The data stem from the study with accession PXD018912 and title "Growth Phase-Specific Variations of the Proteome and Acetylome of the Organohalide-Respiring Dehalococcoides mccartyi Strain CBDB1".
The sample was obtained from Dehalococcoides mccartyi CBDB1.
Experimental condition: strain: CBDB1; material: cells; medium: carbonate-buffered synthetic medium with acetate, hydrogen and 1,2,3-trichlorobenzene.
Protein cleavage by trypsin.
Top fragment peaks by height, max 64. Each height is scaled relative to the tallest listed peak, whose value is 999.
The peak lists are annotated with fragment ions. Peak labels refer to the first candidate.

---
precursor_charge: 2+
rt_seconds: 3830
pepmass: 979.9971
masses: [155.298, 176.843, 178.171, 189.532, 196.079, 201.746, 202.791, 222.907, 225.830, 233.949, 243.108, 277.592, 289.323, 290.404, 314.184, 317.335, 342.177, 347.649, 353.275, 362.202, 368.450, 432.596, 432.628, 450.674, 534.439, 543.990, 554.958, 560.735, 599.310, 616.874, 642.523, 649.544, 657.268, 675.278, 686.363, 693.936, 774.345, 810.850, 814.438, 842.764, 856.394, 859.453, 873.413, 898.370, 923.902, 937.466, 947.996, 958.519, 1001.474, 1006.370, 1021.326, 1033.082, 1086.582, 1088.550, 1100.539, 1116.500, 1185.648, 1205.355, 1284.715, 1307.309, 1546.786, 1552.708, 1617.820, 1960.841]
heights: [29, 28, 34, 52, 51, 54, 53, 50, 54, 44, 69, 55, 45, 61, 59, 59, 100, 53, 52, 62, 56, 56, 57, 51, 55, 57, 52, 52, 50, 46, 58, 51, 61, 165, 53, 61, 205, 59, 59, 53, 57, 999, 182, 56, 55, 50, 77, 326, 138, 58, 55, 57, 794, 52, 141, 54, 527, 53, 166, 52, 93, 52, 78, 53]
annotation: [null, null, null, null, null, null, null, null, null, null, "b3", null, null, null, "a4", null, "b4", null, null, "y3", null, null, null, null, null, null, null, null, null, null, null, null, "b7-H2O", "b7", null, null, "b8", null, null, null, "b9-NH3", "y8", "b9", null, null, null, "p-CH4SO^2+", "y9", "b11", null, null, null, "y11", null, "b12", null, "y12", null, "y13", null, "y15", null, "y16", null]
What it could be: {"GGQVADM[Oxidation]VVGAVPESALSQK": "high"}
Mods: oxidation on M7
Chemical formula: C82H139N23O30S
Share of listed intensity explained: 65%
Backbone bonds with an ion: 9 of 19
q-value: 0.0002
Species: Dehalococcoides mccartyi
Order taken from the database: G1-Q3, D6-M7, G10-A11, P13-L17, S18-K20